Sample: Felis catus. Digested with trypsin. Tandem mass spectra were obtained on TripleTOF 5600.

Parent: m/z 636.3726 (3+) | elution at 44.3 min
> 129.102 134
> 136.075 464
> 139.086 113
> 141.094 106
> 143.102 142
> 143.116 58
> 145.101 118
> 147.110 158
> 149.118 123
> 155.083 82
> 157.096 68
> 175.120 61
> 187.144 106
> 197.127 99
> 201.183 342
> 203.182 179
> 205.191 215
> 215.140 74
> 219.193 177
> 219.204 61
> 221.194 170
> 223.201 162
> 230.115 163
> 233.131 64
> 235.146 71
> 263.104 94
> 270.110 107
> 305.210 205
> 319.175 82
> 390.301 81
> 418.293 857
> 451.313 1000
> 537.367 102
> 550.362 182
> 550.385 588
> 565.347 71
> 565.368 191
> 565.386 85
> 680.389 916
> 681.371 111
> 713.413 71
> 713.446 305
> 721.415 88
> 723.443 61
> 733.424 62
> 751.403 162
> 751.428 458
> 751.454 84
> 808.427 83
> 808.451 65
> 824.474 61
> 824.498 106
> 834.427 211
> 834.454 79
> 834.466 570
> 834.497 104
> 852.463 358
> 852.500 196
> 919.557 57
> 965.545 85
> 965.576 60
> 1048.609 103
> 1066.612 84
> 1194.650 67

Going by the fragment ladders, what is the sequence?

Precursor (3+) at m/z 636.3726: neutral mass 1906.096 Da.

From a start of water plus a proton (19.018), the y ions read from the C-terminal end:
y1 451.313: +432.295 = K(+304.21)
y2 550.385: +99.072 = V
y3 713.446: +163.061 = Y
Whole peptide (MH+) minus the last y ion: 1193.66 = a gap (residues unknown)

b series, read from the N-terminus, starting from a proton (1.007):
b1 418.293: +417.286 = L/I with the terminal +304.21
b2 565.368: +147.075 = F
b3 680.389: +115.021 = D
b4 751.428: +71.039 = A
b5 852.463: +101.035 = T
b7 1066.612: +214.149 = a gap consistent with L/I + T

Across the two ladders, b 1066.612 to the complement of y 713.446: 128.05 = Q

From these steps alone: [iTRAQ8plex]-LFDAT<gap 214.149>QYVK[iTRAQ8plex]. Each L may be isoleucine.

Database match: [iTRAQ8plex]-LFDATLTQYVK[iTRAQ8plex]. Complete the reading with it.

- LT: calculated 214.132, observed 214.149
Its calculated mass is 1906.103 Da, and the precursor gives 1906.096.

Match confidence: 99%
Peaks accounted for:
451.31 → y1
550.39 → y2
713.45 → y3
418.29 → b1
565.37 → b2
680.39 → b3
751.43 → b4
852.46 → b5
965.58 → b6
1066.61 → b7
1194.65 → b8
824.47 → y4-NH3
733.42 → b4-H2O
834.47 → b5-H2O
1048.61 → b7-H2O
390.30 → a1
537.37 → a2
187.14 → int(TL-CO)
197.13 → int(TL-H2O)
215.14 → int(TL)
136.08 → immonium Y
305.21 → whole tag